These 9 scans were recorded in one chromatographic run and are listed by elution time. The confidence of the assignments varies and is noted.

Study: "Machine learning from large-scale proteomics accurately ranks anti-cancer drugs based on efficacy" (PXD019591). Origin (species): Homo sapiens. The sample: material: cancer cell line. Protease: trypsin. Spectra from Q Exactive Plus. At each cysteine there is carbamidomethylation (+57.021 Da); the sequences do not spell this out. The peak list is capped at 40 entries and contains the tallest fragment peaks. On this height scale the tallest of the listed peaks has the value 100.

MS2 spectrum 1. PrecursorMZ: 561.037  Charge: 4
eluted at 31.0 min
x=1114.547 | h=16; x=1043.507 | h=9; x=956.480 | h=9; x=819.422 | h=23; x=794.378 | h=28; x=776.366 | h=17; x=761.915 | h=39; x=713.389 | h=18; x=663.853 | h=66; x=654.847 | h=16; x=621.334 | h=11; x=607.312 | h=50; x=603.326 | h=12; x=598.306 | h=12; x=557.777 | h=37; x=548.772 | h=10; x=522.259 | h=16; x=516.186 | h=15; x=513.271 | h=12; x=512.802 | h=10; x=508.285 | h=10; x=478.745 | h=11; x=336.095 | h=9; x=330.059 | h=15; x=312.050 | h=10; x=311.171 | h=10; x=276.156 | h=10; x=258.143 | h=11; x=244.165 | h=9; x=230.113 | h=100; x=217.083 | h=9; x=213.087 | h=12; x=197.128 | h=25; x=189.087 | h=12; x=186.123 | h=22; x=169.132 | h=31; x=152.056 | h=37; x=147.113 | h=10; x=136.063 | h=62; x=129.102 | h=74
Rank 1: GKPAS[Phospho]PTPVIVASHTANKEEK
Estimated probability: 0.80
Not ruled out: GKPASPT[Phospho]PVIVASHTANKEEK, probability 0.15
Same sequence; the site is what is uncertain.
From protein: Coatomer subunit beta' (COPB2, P35606); Organism: Homo sapiens
Matched peaks for the first candidate:
129.102,y1-H2O
147.113,y1
169.132,PV-CO internal
186.123,b2
197.128,PV internal
258.143,y2-H2O
276.156,y2
311.171,b7-H3PO4++
336.095,PAS[Phospho] internal
478.745,y8++
522.259,y9++
548.772,y10-H2O++
557.777,y10++
598.306,y11-H2O++
607.312,y11++
621.334,b7-H3PO4
654.847,y12-H2O++
663.853,y12++
713.389,y13++
761.915,y14++
819.422,y7
956.480,y8
1043.507,y9
1114.547,y10

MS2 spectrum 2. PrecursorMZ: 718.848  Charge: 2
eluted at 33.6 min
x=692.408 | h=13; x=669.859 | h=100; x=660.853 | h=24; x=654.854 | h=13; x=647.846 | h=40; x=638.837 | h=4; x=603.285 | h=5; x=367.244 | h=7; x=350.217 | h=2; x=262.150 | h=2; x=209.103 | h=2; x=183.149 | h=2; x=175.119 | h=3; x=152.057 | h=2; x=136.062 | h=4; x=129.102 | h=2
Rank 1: PLRPLDTS[Phospho]QSSR
Estimated probability: 0.35
Not ruled out: PLRPLDTSQS[Phospho]SR, probability 0.25; PLRPLDT[Phospho]SQSSR, probability 0.20
Same sequence; the site is what is uncertain.
Matched peaks for the first candidate:
175.119,y1
183.149,a2
262.150,y2
350.217,b3-NH3
367.244,b3
669.859,parent-H3PO4++
692.408,b6

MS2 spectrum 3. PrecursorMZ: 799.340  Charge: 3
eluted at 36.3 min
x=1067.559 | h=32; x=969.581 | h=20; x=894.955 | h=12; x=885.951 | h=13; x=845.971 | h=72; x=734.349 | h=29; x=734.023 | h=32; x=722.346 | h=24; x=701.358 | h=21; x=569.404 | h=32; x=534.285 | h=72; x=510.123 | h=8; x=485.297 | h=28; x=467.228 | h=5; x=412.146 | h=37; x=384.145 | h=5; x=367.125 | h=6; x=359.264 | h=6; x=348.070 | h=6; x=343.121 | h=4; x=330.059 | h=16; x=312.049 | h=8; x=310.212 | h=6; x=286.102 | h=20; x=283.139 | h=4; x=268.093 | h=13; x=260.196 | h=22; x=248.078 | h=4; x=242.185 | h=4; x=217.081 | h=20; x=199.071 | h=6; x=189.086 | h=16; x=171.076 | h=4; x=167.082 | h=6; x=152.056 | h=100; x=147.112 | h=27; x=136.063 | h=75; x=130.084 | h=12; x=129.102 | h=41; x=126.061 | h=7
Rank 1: SES[Phospho]GS[Phospho]PSAGGHSKPPHS[Phospho]PLVLK
Estimated probability: 0.75
Not ruled out: S[Phospho]ESGS[Phospho]PSAGGHSKPPHS[Phospho]PLVLK, probability 0.05
Same sequence; the site is what is uncertain.
Matched peaks for the first candidate:
129.102,y1-H2O
130.084,y1-NH3
147.112,y1
189.086,a2
199.071,b2-H2O
217.081,b2
242.185,y2-H2O
260.196,y2
286.102,b3-H3PO4
310.212,PLV internal
343.121,b4-H3PO4
359.264,y3
485.297,y9-H3PO4++
510.123,b5-H3PO4
534.285,y9++
569.404,y5
845.971,y17-H3PO4++
885.951,y17-H2O++
894.955,y17++
969.581,y9-H3PO4
1067.559,y9

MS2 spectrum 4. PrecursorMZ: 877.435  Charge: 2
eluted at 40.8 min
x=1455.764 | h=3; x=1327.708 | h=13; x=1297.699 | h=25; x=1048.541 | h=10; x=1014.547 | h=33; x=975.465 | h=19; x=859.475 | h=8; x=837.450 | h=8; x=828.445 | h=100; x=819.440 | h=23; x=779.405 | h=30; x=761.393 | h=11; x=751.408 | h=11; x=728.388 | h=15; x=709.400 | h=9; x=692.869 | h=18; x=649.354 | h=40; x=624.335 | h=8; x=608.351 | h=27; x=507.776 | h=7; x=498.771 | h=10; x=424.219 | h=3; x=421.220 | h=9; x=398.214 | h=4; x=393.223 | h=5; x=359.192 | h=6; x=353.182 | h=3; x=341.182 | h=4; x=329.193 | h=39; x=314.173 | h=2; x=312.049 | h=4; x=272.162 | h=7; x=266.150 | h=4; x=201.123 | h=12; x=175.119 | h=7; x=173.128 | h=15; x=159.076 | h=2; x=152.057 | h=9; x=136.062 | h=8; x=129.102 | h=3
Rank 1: SIASPSVHPATPIS[Phospho]PGR
Estimated probability: 0.99
Theoretical neutral mass: 1752.8560 Da; Share of listed intensity explained: 84%; From protein: Runt-related transcription factor 1 (RUNX1, Q01196); Organism: Homo sapiens
Matched peaks:
159.076,AS internal
173.128,a2
175.119,y1
201.123,b2
272.162,b3
329.193,y3
341.182,b4-H2O
359.192,b4
398.214,y4-H3PO4
421.220,PSVH internal
507.776,y10-H3PO4++
608.351,y6-H3PO4
624.335,b7-H2O
649.354,y13-H3PO4++
692.869,y14-H3PO4++
709.400,y7-H3PO4
728.388,y15-H3PO4++
751.408,a8
761.393,b8-H2O
779.405,b8
828.445,parent-H3PO4++
975.465,y9
1014.547,y10-H3PO4
1048.541,b11
1297.699,y13-H3PO4
1327.708,b14-H3PO4
1455.764,y15-H3PO4

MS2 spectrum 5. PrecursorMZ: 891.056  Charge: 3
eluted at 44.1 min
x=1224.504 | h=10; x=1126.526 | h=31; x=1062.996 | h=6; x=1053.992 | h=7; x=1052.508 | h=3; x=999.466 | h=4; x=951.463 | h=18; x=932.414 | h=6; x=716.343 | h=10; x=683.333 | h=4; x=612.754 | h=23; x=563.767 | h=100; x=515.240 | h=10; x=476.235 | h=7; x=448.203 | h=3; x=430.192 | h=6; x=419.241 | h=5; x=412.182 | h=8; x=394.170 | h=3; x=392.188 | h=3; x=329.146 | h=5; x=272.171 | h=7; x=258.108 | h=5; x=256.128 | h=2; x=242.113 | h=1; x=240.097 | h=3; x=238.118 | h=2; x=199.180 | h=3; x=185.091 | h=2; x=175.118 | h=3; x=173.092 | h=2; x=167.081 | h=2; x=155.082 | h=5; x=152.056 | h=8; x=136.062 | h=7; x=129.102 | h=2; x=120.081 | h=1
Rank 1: SSTATPGVTSGPSASGTPPSEGGGGS[Phospho]FPR as its M+1 isotope
Estimated probability: 0.80
Not ruled out: SSTATPGVTSGPSASGTPPS[Phospho]EGGGGSFPR as its M+1 isotope, probability 0.05
Same sequence; the site is what is uncertain.
From protein: Ral guanine nucleotide dissociation stimulator-like 2 (RGL2, O15211); Organism: Homo sapiens
Matched peaks for the first candidate:
120.081,immonium F
155.082,PG internal
167.081,PS-H2O internal
173.092,TA internal
175.118,y1
185.091,PS internal
238.118,TPG-H2O internal
242.113,SGP internal
256.128,TPG internal
258.108,b3-H2O
272.171,y2
329.146,b4-H2O
419.241,y3
430.192,b5-H2O
448.203,b5
515.240,y11-H3PO4++
563.767,y12-H3PO4++
612.754,y12++
683.333,b8-H2O
716.343,y8-H3PO4
932.414,y10-H3PO4
1062.996,y24-H3PO4++
1126.526,y12-H3PO4
1224.504,y12

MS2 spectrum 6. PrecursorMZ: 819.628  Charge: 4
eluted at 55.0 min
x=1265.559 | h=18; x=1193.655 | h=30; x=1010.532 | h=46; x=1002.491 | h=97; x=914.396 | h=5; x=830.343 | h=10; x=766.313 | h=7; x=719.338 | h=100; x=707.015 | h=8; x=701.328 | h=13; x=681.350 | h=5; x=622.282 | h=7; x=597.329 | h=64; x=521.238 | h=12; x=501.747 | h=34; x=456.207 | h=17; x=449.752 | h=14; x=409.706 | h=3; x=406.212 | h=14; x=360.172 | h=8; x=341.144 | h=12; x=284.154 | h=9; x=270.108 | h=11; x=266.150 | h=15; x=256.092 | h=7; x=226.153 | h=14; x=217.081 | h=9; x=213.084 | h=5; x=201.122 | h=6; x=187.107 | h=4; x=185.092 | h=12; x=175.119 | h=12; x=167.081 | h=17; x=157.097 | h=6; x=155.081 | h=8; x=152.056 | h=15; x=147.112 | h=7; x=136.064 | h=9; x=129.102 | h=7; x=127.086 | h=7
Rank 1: VSGPDPKPGS[Phospho]NCSPAQSVLSEVPSVPTN[Deamidated]GMAK
Estimated probability: 0.85
Theoretical neutral mass: 3274.4887 Da; Share of listed intensity explained: 66%; From protein: Ubiquitin-like modifier-activating enzyme 1 (UBA1, P22314); Organism: Homo sapiens
Matched peaks:
127.086,GP-CO internal
129.102,y1-H2O
147.112,y1
155.081,GP internal
157.097,SP-CO internal
167.081,SP-H2O internal
185.092,SP internal
187.107,b2
201.122,y2-NH3
213.084,PD internal
217.081,SE internal
226.153,PK internal
270.108,GPD internal
360.172,y7++
406.212,y4
409.706,y8++
456.207,b5
501.747,y10++
521.238,y5
622.282,y6
681.350,b7
701.328,y7-H2O
719.338,y7
766.313,b15++
830.343,b16++
914.396,b18-H2O++
1002.491,y10
1265.559,b13-H3PO4

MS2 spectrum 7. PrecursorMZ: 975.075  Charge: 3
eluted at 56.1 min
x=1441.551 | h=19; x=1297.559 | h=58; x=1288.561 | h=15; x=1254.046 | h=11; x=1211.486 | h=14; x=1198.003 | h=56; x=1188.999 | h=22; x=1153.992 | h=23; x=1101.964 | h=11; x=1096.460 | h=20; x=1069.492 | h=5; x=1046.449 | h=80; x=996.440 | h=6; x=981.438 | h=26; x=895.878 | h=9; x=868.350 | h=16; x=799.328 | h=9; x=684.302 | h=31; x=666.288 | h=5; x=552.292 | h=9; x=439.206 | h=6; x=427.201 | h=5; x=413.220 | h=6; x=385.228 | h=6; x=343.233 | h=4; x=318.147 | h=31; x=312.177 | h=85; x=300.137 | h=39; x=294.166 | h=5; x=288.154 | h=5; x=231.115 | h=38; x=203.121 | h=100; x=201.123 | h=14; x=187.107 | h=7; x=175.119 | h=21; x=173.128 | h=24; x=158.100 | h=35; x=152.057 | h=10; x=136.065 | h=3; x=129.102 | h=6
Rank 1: MVSISSEPFGHLVDDDDIS[Phospho]DQEDHR
Estimated probability: 0.99
Theoretical neutral mass: 2922.2015 Da; Share of listed intensity explained: 76%; From protein: EARP and GARP complex-interacting protein 1 (EIPR1, Q53HC9); Organism: Homo sapiens
Matched peaks:
173.128,SI-CO internal
175.119,y1
187.107,VS internal
201.123,SI internal
203.121,a2
231.115,b2
288.154,SIS internal
294.166,y2-H2O
300.137,b3-H2O
312.177,y2
318.147,b3
413.220,b4-H2O
427.201,y3
439.206,PFGH internal
552.292,PFGHL internal
666.288,y5-H2O
684.302,y5
799.328,y6
868.350,y7-H3PO4
895.878,y15-H3PO4++
981.438,y8-H3PO4
1046.449,y18-H3PO4++
1096.460,y9-H3PO4
1198.003,y21-H3PO4++
1211.486,y10-H3PO4
1441.551,y12-H3PO4

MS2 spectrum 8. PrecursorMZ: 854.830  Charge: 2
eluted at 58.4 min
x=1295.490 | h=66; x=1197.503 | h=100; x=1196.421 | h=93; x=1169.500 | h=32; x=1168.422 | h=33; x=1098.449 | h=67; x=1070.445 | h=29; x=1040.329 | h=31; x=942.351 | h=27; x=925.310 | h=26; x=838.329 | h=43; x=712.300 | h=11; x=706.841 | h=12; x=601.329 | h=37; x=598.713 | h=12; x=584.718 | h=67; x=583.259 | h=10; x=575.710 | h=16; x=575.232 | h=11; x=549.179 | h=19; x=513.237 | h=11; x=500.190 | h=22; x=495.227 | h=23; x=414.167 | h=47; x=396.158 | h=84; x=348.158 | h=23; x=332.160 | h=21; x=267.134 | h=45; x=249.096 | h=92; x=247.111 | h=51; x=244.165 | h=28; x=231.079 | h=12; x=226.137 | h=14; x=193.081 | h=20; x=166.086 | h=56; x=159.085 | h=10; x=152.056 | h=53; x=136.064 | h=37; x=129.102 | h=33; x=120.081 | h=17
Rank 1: AGDRNS[Phospho]EDDGVVM[Oxidation]TF
Estimated probability: 0.99
Theoretical neutral mass: 1707.6447 Da; Share of listed intensity explained: 61%; From protein: Protein AATF (AATF, Q9NY61); Organism: Homo sapiens
Matched peaks:
120.081,immonium F
166.086,y1
247.111,VM[Oxidation] internal
267.134,y2
348.158,VM[Oxidation]T internal
396.158,y3-H2O
414.167,y3
495.227,y4-H2O
500.190,b10-H3PO4++
513.237,y4
549.179,b10++
583.259,b6-H3PO4
598.713,b11++
712.300,b7-H3PO4
925.310,b8
942.351,b9-H3PO4
1040.329,b9
1098.449,b11-H3PO4
1168.422,a11
1196.421,b11
1197.503,b12-H3PO4
1295.490,b12

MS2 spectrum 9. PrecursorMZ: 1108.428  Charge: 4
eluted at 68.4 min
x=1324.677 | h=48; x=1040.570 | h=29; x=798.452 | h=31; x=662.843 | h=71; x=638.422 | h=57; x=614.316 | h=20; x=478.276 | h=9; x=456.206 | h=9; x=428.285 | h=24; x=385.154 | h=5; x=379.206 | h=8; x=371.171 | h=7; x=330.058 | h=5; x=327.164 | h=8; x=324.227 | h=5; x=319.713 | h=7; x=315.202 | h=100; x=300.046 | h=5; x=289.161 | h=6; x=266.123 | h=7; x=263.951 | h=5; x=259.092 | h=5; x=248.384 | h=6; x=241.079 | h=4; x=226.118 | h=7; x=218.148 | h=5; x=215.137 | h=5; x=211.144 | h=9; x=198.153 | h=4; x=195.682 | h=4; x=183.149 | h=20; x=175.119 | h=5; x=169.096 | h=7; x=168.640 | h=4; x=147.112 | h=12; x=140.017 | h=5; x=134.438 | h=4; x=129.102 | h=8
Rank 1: HQIVTM[Oxidation]S[Phospho]NDVS[Phospho]EEES[Phospho]EEEEEDSDEEEVELCPILPAK
Estimated probability: 0.15
Not ruled out: HQIVTM[Oxidation]S[Phospho]NDVS[Phospho]EEESEEEEEDS[Phospho]DEEEVELCPILPAK, probability 0.10; HQIVTM[Oxidation]S[Phospho]NDVSEEES[Phospho]EEEEEDS[Phospho]DEEEVELCPILPAK, probability 0.10; HQIVTM[Oxidation]SNDVS[Phospho]EEES[Phospho]EEEEEDS[Phospho]DEEEVELCPILPAK, probability 0.05
Same sequence; the site is what is uncertain.
Matched peaks for the first candidate:
129.102,y1-H2O
147.112,y1
169.096,PA internal
183.149,PI-CO internal
211.144,PI internal
218.148,y2
241.079,EE-H2O internal
259.092,EE internal
266.123,b2
315.202,y3
319.713,y6++
324.227,PIL internal
371.171,LCP internal
379.206,b3
428.285,y4
478.276,b4
638.422,y6
798.452,y7
1040.570,y9